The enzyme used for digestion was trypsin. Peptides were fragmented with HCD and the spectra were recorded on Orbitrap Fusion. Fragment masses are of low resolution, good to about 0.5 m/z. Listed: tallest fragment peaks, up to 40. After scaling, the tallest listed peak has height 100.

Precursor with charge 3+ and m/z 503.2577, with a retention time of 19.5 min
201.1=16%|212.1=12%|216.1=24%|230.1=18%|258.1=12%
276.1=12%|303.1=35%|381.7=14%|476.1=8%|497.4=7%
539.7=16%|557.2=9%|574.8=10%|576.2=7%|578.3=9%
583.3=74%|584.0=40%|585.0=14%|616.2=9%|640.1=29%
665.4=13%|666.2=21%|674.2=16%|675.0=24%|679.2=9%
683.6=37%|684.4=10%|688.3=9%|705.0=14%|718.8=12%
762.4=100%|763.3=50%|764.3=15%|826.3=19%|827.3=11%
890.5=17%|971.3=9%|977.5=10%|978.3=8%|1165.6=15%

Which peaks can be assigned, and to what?
y2 +EK = 276.1 | y5 +SSQ = 578.3 | y6 +S = 665.4 | y7 +P = 762.4 | y7^2+ = 381.7 | y8 +K = 890.5 | y9 +S = 977.5 | y10^2+ +T = 539.7 | y11 +S = 1165.6 | y11^2+ = 583.3 | y12^2+ +L = 640.1 | y13^2+ +S = 683.6 | y14^2+ +A = 718.8 | b3 +AAS = 230.1 | y2-H2O = 258.1 | b3-H2O = 212.1 | prec-H2O^3+ = 497.4 | y7 M+1 = 763.3 | y9 M+1 = 978.3

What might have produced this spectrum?
AASLSTSKPSSSQEK, confident

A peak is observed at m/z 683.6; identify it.
That's y13^2+ at m/z 683.6, in other words the last 13 residues (SLSTSKPSSSQEK), charge 2+.

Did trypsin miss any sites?
None present.